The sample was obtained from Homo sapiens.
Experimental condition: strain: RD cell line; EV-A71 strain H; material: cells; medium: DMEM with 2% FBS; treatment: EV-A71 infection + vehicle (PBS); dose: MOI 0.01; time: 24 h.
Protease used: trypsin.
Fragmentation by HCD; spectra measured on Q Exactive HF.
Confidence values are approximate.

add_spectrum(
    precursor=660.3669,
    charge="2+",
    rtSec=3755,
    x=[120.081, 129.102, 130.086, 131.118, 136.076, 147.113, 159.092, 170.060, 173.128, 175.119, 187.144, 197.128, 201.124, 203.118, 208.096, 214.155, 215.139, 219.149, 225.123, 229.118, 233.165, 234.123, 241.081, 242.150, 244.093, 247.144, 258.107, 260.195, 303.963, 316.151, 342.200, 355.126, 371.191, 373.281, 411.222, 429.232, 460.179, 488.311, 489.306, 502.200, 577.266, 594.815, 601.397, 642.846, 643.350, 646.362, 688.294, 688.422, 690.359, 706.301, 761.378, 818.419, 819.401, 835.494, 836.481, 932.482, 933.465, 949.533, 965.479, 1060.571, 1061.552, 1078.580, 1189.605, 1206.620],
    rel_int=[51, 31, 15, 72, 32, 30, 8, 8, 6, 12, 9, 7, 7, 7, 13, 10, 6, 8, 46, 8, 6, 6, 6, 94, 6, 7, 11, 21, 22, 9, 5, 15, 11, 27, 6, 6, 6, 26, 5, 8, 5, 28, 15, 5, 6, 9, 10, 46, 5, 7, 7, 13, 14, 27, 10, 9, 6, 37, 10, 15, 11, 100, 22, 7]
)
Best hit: LQENFSLDLLK - firm
PTMs: none
Elemental formula: C60H98N14O19
Monoisotopic mass: 1318.7133 Da
Precursor error: +4.5 ppm
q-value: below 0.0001
From protein: Large ribosomal subunit protein mL44 (MRPL44, Q9H9J2)
Residues: 79-89
Species: Homo sapiens
Residues whose order the peaks leave open: none
Assignments: 1078.580 (y9), 242.150 (b2), 120.081 (immonium F), 688.422 (y6), 225.123 (b2-NH3), 949.533 (y8), 129.102 (y1-H2O), 147.113 (y1), 594.815 (y10-H2O^2), 373.281 (y3), 835.494 (y7), 488.311 (y4), 1189.605 (y10-NH3), 260.195 (y2), 601.397 (y5), 130.086 (y1-NH3), 1060.571 (y9-H2O), 1061.552 (y9-NH3), 258.107 (int QE), 371.191 (b3), 214.155 (a2), 316.151 (int SLD), 229.118 (int LD), 201.124 (int SL), 1206.620 (y10), 173.128 (int SL-CO), 429.232 (int SLDL), 244.093 (int EN), 342.200 (int LDL)